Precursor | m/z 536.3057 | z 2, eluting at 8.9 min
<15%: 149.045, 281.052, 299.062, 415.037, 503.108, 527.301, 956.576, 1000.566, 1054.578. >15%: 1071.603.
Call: DRIQRNKAA
Reliability: 60%
Close rivals: other, probability 40%
Precursor neutral mass: 1070.597 Da
Marked peaks: p-H2O^2 (527.301) | y8 (956.576) | p (1071.603)

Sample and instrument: Source organism: Homo sapiens. Sample conditions: material: primary tumor tissue (colon); clinical group: colorectal adenocarcinoma; extract: HLA class I peptides (W6/32 immunoprecipitation). The peptides went into the measurement without being digested by a protease. The experiment used Orbitrap Ascend as its mass spectrometer.